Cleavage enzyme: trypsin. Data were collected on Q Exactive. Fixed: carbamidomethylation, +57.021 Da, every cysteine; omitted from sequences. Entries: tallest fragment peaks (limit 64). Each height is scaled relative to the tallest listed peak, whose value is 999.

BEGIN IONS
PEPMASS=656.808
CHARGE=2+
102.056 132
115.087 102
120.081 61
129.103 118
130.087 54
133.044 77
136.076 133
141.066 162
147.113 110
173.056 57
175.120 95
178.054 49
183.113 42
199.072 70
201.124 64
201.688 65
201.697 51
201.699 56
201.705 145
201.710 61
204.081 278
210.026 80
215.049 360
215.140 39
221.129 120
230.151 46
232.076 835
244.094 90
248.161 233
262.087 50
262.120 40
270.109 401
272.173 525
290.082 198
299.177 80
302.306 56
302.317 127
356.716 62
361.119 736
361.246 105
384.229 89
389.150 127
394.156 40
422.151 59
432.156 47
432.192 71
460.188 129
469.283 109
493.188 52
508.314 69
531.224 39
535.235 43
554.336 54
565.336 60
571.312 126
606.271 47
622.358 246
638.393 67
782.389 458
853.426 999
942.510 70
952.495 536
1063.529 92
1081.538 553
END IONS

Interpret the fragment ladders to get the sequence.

The neutral mass is 1311.601 Da for the 2+ precursor at m/z 656.808.

y series, C-terminal residue first, counted from water plus a proton (19.018):
y1 147.113: +128.095 = K
y2 248.161: +101.048 = T
y3 361.246: +113.085 = L/I
y4 508.314: +147.068 = F
y5 565.336: +57.022 = G
y6 622.358: +57.022 = G
y7 782.389: +160.031 = C(+57.02)
y8 853.426: +71.037 = A
y9 952.495: +99.069 = V
y10 1081.538: +129.043 = E
Delta mass, final y ion to intact peptide (MH+): 231.07 = tentatively A + C(+57.02), order unknown

With a proton (1.007) as the starting point, the b ladder from the N-terminus reads:
b2 232.076: +231.069 = tentatively A + C(+57.02), order unknown
b3 361.119: +129.043 = E
b4 460.188: +99.069 = V
b5 531.224: +71.036 = A

Partial sequence: [gap 231.069]EVACGGFLTK. L stands for leucine or isoleucine, which have the same mass.

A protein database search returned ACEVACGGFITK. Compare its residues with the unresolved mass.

AC(cam) accounts for the 231.069 gap (calc. 231.068).
Peptide mass: 1311.595 Da (calculated).

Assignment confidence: confident
Fragment matches:
imm E	102.056
imm F	120.081
y1-H2O	129.103
y1-NH3	130.087
imm C(cam)	133.044
y1	147.113
a2	204.081
internal IT	215.140
y2-H2O	230.151
b2	232.076
y2	248.161
internal CE-CO	262.087
internal GGF	262.120
internal CE	290.082
b3	361.119
y3	361.246
internal CEV	389.150
internal CGGF	422.151
a4	432.192
b4	460.188
y4	508.314
b5	531.224
y5	565.336
y6	622.358
y7	782.389
y8	853.426
y9	952.495
y10-H2O	1063.529
y10	1081.538